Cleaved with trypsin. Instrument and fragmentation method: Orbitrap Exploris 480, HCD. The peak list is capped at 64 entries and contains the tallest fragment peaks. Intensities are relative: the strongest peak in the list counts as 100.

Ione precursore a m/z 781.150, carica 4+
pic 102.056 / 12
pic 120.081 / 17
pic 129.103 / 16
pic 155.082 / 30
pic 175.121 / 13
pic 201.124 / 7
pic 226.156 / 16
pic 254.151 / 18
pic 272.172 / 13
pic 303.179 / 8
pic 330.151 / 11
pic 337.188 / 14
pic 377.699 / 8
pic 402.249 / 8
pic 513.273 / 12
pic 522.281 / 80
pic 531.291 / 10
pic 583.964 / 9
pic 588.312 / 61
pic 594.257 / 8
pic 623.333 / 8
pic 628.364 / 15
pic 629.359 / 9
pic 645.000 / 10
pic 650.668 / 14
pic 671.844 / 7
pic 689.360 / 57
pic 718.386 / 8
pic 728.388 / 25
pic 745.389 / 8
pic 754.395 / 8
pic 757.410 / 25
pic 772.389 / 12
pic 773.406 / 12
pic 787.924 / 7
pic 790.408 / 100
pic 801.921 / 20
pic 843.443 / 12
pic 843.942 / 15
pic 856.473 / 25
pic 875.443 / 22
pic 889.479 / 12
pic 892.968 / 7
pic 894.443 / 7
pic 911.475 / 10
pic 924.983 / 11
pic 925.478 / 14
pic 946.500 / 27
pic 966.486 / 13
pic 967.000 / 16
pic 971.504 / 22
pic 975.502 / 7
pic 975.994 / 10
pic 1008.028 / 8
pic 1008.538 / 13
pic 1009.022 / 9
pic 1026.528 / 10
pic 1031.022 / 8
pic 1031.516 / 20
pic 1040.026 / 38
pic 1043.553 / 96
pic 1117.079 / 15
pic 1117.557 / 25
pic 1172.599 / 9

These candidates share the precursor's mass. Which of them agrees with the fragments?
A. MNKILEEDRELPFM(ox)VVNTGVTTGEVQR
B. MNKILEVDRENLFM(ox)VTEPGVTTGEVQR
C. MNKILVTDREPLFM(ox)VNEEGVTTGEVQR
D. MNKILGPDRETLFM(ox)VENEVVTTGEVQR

The answer is B, MNKILEVDRENLFM(ox)VTEPGVTTGEVQR. Compare the matched b and y ions: 9 for A, 21 for B, 9 for C and 9 for D.

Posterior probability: 99%
Marked peaks: {"102.056": "E immonium", "120.081": "F immonium", "155.082": "int. PG", "175.121": "y1", "201.124": "int. VT", "254.151": "int. PGV", "303.179": "y2", "402.249": "y3", "513.273": "int. PGVTTG", "522.281": "y10 2+", "531.291": "y4", "583.964": "b14 3+", "588.312": "y5", "650.668": "b16 3+", "671.844": "b11 2+", "689.360": "y6", "728.388": "b12 2+", "772.389": "y7-H2O", "790.408": "y7", "801.921": "b13 2+", "875.443": "b14 2+", "889.479": "y8", "924.983": "b15 2+", "925.478": "b8-H2O", "946.500": "y9", "966.486": "b16-H2O 2+", "975.502": "b16 2+", "1026.528": "y10-NH3", "1031.022": "b17-H2O 2+", "1031.516": "b17-NH3 2+", "1040.026": "b17 2+", "1043.553": "y10", "1172.599": "y11"}